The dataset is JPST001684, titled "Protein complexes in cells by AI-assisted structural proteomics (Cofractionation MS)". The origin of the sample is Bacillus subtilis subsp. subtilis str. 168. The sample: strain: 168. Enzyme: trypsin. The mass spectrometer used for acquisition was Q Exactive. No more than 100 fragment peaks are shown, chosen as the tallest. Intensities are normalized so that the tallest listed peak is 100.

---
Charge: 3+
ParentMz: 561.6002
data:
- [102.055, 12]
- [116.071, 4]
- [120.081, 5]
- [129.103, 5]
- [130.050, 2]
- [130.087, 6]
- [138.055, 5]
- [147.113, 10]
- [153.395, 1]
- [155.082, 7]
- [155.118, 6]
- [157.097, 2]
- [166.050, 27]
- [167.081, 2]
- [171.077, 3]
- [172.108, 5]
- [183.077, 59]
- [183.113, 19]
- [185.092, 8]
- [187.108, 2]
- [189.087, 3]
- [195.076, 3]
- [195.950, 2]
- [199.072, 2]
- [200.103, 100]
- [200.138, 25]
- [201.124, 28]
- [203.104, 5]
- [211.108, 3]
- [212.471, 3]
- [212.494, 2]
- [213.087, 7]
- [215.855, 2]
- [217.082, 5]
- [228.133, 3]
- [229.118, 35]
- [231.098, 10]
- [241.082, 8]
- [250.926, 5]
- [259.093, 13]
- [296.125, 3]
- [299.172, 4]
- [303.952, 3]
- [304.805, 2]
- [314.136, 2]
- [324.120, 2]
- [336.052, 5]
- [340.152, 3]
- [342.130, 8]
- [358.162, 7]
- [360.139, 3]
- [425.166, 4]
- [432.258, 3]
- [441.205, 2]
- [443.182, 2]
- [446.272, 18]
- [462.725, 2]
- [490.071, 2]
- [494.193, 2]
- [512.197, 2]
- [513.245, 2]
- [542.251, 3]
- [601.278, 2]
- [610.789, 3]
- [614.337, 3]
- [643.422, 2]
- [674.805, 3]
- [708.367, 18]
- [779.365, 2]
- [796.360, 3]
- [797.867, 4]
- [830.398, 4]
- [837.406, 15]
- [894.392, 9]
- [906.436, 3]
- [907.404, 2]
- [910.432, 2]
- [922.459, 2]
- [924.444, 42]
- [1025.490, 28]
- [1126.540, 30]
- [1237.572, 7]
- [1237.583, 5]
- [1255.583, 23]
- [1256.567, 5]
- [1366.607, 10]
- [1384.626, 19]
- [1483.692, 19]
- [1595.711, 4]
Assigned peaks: 147.11 is y(1) +K, 446.27 is y(3) +RE(me), 708.37 is y(5) +FD, 837.41 is y(6) +E, 924.44 is y(7) +S, 462.73 is y(7)++, 1025.49 is y(8) +T, 513.25 is y(8)++, 1126.54 is y(9) +T, 1255.58 is y(10) +E, 1384.63 is y(11) +E, 1483.69 is y(12) +V, 200.10 is b(2) +AQ, 299.17 is b(3) +V, 129.10 is y(1)-H2O, 130.09 is y(1)-NH3, 906.44 is y(7)-H2O, 1237.57 is y(10)-H2O, 1366.61 is y(11)-H2O, 797.87 is y(13)-NH3++, 183.08 is b(2)-NH3, 172.11 is a(2), 171.08 is int TS-H2O, 185.09 is int TT-H2O, 189.09 is int TS, 199.07 is int SE-H2O, 200.14 is int QV-CO, 201.12 is int VE-CO, 203.10 is int TT, 211.11 is int VE-H2O, 213.09 is int ET-H2O, 217.08 is int SE, 228.13 is int QV, 229.12 is int VE, 231.10 is int ET, 241.08 is int EE-H2O, 259.09 is int EE, 340.15 is int VEE-H2O, 342.13 is int EET-H2O, 358.16 is int VEE, 360.14 is int EET, 102.06 is imm E, 120.08 is imm F
Match: AQVEETTSEFDRE(me)K, 45%; or AQVEETTSEFDR(me)EK, 30%; or AQVEETTSEFD(me)REK, 10%
The fragments leave the site open.
Organism: Bacillus subtilis | Precursor neutral mass: 1681.779 Da